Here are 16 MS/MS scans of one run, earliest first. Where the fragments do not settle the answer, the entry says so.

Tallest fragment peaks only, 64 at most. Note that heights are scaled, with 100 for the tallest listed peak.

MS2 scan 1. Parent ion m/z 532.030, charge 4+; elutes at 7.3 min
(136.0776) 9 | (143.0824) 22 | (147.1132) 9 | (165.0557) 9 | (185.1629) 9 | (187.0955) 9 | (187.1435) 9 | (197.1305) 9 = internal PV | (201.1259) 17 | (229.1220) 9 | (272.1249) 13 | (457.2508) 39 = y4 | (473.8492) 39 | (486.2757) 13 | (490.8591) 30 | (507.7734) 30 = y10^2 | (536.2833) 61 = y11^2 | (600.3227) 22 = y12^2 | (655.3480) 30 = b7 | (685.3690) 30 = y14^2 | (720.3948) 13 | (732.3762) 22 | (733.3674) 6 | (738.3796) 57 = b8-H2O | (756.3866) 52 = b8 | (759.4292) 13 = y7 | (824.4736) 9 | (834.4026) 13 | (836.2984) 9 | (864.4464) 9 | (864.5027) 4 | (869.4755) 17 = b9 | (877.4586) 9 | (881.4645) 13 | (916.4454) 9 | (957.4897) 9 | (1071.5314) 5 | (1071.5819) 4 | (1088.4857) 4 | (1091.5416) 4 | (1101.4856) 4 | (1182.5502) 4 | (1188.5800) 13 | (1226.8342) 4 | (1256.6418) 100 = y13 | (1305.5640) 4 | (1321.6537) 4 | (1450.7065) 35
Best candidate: GSKPVDATIGQGGPTSSKPANR - high, 90%
Bonds covered: 8 of 21

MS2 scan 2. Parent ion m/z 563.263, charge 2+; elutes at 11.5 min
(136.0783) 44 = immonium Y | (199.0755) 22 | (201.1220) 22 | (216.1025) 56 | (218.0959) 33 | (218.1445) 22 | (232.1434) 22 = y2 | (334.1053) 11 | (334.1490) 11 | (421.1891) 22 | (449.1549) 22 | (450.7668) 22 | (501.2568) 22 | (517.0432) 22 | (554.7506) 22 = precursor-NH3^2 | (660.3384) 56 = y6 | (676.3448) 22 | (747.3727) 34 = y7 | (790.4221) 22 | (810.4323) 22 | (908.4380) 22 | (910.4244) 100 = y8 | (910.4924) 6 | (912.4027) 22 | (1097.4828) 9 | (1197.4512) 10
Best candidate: TNYSDAIEGR - high, 90%
Bonds covered: 4 of 9

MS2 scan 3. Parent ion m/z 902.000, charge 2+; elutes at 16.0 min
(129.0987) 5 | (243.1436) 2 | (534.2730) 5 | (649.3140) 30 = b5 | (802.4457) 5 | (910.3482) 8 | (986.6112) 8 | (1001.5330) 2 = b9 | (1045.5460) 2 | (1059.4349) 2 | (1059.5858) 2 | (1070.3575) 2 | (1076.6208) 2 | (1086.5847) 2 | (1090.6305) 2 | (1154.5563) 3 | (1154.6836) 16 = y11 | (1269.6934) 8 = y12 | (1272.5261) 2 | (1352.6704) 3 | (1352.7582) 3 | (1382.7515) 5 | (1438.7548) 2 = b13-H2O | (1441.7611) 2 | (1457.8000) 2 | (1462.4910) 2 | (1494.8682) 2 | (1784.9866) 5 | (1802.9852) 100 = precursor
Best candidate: YKEIDPAALPKTESLK - low, 60%

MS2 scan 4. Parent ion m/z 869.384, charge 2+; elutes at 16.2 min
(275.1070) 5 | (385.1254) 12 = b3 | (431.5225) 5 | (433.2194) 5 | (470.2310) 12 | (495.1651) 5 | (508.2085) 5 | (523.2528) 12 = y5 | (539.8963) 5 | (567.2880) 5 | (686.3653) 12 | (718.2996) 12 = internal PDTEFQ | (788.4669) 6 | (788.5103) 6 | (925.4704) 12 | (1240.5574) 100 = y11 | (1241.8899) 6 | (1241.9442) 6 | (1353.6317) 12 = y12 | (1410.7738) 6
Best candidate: SC(+57.02)HIPDTEFQMGTSK - low, 60%

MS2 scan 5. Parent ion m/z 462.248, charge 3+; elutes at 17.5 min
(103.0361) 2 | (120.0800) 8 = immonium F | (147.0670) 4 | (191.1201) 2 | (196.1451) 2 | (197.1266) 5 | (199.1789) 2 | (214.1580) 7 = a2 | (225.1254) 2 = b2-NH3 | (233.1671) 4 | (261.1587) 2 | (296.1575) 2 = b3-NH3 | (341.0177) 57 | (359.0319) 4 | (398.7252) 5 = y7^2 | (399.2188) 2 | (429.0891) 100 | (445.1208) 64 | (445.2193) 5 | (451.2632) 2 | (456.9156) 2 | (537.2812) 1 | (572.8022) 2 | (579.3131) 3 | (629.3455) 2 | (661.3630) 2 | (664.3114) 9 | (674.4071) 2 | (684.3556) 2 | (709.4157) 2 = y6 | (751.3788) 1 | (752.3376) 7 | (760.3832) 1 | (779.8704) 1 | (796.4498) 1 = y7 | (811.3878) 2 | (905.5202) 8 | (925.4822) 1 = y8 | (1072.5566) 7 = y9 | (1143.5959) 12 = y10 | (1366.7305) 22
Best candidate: QIAFESHNGLLR - high, 90%
Bonds covered: 5 of 11

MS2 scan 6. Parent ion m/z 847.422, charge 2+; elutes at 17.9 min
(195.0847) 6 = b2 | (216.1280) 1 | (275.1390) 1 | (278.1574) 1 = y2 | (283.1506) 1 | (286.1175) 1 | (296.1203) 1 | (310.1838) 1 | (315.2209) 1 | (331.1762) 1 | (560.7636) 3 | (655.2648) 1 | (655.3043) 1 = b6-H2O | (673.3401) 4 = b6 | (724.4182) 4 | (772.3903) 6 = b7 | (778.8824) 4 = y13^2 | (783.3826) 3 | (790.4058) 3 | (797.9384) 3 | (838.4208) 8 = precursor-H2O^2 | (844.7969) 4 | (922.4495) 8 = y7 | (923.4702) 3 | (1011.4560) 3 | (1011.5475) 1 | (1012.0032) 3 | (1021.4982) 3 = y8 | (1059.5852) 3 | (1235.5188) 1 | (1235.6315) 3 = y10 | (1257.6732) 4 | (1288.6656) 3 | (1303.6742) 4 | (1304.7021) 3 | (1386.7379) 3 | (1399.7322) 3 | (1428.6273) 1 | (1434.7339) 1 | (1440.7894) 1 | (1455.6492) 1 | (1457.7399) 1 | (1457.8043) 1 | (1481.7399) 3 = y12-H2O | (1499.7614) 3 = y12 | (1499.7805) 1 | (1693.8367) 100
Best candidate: HGTYTIVPFRDEMK - high, 90%
Bonds covered: 6 of 13

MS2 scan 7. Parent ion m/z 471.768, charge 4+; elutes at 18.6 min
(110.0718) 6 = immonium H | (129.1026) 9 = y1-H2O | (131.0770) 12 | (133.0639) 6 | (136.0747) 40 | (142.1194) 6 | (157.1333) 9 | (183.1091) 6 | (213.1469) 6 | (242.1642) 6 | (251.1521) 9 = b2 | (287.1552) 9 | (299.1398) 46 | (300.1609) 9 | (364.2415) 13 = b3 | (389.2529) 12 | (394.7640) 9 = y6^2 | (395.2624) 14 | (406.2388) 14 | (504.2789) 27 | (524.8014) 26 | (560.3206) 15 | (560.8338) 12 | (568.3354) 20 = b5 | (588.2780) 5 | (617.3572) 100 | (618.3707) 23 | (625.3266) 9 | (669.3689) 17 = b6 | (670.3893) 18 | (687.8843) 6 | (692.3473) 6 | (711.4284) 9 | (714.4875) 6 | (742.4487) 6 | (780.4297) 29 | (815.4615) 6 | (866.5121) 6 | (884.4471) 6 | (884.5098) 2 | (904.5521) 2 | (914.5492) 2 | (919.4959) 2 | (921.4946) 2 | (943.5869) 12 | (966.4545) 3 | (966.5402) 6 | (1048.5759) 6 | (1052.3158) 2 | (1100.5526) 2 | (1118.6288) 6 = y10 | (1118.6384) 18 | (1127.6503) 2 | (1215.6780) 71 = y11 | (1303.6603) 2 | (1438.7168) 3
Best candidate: IHLFGTPASGDLKRPFK - high, 90%
Bonds covered: 6 of 16

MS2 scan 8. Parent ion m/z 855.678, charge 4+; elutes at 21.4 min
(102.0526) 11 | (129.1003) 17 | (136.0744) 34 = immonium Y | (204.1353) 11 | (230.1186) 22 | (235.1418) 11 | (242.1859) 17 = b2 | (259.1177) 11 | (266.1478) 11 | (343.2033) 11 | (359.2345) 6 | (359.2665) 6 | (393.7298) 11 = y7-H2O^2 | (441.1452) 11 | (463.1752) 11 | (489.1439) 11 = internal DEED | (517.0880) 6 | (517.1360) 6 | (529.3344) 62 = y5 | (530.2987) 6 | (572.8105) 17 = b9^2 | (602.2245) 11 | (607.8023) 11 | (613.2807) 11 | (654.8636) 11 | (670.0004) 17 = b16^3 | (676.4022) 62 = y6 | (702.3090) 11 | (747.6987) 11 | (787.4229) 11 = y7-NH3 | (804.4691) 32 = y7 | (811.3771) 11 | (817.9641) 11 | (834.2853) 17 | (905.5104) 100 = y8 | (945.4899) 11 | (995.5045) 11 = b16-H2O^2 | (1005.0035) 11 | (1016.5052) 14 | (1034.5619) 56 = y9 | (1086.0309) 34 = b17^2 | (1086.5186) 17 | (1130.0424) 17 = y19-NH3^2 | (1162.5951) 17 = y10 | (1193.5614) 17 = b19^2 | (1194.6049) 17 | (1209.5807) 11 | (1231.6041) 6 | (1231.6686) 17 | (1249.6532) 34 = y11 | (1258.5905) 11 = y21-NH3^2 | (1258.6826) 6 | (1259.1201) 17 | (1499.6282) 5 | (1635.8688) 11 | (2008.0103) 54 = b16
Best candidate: LKKPEYKQEYVLDEEDYSQETQFPSVVK - high, 90%
Bonds covered: 10 of 27

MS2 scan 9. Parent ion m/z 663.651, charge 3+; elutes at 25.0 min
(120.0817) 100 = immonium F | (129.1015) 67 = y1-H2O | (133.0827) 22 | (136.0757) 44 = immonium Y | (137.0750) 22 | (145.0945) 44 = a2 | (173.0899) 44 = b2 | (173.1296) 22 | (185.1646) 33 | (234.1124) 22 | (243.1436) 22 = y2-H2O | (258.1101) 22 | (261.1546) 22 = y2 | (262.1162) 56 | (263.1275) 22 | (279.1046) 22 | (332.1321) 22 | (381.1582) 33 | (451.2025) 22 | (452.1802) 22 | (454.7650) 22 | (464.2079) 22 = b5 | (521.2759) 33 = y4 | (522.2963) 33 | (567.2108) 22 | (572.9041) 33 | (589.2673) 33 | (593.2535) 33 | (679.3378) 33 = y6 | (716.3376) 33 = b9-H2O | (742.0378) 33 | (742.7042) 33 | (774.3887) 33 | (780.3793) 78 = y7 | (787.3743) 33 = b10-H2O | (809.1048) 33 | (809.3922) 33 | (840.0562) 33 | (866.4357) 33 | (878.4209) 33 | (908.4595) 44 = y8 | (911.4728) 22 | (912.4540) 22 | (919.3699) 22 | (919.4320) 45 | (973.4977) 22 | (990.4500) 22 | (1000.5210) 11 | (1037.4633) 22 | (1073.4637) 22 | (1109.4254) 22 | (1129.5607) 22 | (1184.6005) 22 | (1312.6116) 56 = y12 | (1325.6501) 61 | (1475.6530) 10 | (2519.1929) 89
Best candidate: TAAGYAAAGAFEQTASM(+15.99)LNK - high, 90%
Bonds covered: 8 of 19

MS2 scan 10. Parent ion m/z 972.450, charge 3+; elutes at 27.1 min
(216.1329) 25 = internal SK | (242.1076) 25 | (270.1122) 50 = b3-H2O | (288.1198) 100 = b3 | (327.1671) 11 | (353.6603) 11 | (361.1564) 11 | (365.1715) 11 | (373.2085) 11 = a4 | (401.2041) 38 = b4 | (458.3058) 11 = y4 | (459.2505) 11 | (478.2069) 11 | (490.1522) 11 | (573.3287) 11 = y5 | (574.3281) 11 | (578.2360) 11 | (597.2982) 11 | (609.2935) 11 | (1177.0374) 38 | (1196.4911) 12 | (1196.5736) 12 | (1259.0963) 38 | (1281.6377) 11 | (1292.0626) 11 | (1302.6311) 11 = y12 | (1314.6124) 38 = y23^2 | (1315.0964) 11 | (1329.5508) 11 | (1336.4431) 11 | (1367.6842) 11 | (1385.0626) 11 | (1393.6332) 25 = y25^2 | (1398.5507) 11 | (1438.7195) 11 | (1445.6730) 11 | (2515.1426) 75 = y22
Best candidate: (+42.01)-SSAIYGNYDTHFSKDVDEVGDDGILR - low, 60%

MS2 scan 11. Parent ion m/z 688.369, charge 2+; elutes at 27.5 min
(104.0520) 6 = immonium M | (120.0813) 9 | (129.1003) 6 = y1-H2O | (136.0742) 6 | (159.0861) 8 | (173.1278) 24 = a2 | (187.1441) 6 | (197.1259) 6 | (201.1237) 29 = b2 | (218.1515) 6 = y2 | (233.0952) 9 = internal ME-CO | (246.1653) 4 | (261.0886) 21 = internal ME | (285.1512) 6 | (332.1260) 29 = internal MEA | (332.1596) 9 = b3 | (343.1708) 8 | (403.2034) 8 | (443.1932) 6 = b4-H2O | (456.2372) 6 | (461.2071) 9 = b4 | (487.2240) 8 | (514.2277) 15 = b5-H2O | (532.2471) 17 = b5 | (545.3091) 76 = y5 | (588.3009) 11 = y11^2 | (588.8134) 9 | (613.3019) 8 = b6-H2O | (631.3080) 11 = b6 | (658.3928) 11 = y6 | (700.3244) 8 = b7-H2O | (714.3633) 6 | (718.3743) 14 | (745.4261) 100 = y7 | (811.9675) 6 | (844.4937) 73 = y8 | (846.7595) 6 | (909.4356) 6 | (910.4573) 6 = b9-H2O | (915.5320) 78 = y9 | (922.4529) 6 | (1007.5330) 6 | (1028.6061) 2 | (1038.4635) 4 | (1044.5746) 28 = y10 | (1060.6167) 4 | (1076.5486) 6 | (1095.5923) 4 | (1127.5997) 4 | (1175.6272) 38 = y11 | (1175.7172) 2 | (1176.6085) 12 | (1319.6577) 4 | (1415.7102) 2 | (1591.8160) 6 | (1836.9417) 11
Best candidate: SIMEAVSIPVMAK - very high, 99%
Bonds covered: 8 of 12

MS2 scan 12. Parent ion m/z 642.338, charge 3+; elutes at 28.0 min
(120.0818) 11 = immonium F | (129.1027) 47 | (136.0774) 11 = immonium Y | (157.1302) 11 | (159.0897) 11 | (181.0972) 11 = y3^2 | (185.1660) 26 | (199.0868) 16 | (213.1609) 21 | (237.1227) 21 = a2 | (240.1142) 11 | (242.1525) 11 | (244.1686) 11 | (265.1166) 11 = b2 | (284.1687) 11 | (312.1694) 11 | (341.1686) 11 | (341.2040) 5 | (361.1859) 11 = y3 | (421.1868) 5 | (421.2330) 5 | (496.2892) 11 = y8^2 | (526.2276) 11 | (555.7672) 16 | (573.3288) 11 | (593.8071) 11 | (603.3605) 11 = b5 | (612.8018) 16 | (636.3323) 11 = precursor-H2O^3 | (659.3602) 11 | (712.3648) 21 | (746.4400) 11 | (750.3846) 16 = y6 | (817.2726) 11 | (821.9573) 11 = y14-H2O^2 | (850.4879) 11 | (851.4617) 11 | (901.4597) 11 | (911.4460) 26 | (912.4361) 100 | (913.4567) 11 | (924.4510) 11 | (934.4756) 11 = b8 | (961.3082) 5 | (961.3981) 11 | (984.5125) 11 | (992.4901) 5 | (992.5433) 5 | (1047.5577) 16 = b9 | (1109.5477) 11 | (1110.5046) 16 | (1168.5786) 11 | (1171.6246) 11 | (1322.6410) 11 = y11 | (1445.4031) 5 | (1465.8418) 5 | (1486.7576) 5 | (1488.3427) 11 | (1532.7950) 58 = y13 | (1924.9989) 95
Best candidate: TYKPLSDEIKEFIGER - high, 90%
Bonds covered: 7 of 15

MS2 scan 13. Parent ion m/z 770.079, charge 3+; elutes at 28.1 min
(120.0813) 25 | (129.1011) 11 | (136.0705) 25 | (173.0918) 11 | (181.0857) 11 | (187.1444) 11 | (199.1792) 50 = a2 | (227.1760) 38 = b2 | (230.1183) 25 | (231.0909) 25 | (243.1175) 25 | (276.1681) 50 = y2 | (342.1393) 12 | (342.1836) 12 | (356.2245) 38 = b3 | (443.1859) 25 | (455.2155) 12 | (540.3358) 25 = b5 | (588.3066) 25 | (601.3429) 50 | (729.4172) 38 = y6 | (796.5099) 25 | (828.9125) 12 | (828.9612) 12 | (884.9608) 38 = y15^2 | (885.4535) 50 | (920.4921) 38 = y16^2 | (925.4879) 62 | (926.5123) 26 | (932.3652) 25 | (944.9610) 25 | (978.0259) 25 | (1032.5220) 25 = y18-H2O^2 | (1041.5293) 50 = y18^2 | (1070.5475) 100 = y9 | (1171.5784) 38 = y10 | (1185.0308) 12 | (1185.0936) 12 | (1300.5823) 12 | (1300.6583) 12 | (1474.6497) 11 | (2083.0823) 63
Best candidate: LLEIALDLQQTPEDPKIDTR - high, 90%
Bonds covered: 8 of 19

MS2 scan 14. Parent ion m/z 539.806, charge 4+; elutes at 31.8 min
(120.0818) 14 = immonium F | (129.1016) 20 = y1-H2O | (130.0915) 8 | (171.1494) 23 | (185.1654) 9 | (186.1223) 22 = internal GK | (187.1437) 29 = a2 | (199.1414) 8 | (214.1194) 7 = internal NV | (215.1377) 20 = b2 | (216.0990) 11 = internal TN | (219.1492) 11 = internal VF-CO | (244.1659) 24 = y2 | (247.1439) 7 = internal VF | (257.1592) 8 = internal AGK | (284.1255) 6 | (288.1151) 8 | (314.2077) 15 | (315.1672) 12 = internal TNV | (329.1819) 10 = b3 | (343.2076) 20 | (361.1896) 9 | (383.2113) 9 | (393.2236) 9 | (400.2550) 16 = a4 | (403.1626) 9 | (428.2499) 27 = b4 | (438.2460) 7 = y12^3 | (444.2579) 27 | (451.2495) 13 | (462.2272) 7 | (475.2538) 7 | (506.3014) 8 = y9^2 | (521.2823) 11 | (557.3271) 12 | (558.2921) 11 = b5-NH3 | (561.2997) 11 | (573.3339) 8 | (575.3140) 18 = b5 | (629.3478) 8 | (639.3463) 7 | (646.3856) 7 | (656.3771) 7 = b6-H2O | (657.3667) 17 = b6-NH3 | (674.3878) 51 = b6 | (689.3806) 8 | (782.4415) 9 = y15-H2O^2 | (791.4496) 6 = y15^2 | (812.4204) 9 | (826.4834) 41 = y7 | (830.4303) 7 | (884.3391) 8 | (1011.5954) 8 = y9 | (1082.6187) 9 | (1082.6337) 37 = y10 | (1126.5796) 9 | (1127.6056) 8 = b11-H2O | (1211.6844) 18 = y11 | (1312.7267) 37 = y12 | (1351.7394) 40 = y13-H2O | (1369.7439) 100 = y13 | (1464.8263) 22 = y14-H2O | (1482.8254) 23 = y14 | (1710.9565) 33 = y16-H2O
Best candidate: LTNVFVIGTEAGKPWVSLPK - very high, 99%
Bonds covered: 12 of 19

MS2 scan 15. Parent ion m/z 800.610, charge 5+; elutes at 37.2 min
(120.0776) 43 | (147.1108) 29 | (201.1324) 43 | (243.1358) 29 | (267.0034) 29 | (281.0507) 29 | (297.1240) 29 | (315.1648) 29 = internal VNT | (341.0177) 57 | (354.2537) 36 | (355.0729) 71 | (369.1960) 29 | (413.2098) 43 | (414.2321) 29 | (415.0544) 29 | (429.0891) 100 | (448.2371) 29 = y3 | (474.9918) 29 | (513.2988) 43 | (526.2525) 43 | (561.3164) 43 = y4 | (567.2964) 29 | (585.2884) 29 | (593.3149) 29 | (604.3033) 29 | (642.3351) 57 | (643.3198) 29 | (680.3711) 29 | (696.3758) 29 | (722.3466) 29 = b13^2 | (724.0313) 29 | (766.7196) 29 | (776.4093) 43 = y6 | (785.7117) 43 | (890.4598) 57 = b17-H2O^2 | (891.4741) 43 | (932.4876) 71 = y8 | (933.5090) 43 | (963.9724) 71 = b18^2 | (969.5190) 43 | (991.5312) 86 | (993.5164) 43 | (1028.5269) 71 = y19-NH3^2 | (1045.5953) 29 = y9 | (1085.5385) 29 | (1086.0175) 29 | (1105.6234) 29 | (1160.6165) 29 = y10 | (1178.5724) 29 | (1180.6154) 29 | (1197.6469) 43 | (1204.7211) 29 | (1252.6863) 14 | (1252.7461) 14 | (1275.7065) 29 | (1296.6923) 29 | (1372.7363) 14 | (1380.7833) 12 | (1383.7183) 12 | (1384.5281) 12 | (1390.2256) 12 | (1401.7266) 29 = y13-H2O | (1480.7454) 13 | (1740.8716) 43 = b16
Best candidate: HAGLHENVDNLKDPTVGEIEQGILSTADLGVNTISWR - high, 90%
Bonds covered: 9 of 36

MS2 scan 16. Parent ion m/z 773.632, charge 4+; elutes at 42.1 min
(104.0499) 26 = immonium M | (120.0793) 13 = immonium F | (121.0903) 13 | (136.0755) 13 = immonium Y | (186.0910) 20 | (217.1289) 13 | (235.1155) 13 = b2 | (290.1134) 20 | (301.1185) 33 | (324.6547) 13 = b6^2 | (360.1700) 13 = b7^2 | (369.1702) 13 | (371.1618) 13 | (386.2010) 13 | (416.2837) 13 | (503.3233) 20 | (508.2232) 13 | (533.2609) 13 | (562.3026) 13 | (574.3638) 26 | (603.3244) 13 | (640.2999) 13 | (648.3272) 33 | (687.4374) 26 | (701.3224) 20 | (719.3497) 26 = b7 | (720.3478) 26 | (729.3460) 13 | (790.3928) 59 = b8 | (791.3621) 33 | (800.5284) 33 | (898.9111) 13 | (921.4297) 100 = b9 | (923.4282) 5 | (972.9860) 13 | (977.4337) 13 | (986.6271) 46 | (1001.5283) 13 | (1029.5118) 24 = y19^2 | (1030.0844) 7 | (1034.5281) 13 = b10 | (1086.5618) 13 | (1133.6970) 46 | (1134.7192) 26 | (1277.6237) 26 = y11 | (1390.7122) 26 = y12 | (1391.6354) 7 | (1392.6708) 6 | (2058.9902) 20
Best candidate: HPDNIAAAMLGGFVGSYLNELSEEETKAK - high, 90%
Bonds covered: 8 of 28

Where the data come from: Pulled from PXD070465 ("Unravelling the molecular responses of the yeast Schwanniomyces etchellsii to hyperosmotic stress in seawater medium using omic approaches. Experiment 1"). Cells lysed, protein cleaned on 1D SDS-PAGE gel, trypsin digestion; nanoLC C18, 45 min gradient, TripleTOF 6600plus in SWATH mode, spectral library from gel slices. Experimental condition: organism: Schwanniomyces etchellsii; strain: CECT 11406; material: yeast cells. Cleavage enzyme: trypsin. Instrument: TripleTOF 6600+.